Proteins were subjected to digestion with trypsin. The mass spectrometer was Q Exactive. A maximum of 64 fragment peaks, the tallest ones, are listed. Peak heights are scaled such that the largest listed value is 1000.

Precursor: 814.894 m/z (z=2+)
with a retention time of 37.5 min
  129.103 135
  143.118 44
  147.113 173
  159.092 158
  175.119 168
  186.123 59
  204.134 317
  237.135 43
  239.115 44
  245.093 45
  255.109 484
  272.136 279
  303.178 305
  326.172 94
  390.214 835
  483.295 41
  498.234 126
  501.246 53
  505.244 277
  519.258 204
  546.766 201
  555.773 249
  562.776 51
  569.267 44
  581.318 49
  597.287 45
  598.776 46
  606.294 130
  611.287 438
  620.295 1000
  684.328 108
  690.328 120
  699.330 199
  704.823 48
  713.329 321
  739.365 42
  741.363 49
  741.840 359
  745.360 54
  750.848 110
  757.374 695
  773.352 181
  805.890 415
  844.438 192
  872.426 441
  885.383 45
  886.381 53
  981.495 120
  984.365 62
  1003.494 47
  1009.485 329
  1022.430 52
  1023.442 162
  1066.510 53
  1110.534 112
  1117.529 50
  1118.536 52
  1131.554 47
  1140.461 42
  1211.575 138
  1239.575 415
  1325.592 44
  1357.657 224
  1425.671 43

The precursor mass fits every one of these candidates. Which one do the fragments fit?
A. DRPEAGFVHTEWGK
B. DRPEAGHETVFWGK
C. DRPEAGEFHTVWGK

Choice A (DRPEAGFVHTEWGK).

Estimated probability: 99%
Identified fragments: 147.113 = y1; 204.134 = y2; 390.214 = y3; 519.258 = y4; 620.295 = y5; 757.374 = y6; 1003.494 = y8; 1131.554 = y10; 1357.657 = y12; 272.136 = b2; 498.234 = b4; 569.267 = b5; 773.352 = b7; 872.426 = b8; 1009.485 = b9; 505.244 = b9²⁺; 1110.534 = b10; 555.773 = b10²⁺; 1239.575 = b11; 1425.671 = b12; 713.329 = b12²⁺; 741.840 = b13²⁺; 129.103 = y1-H2O; 186.123 = y2-H2O; 501.246 = y4-H2O; 739.365 = y6-H2O; 255.109 = b2-NH3; 546.766 = b10-H2O²⁺; 611.287 = b11-H2O²⁺; 704.823 = b12-NH3²⁺; 745.360 = a7; 981.495 = a9; 1211.575 = a11; 805.890 = prec-H2O²⁺; 237.135 = internal VH; 239.115 = internal HT; 159.092 = immonium W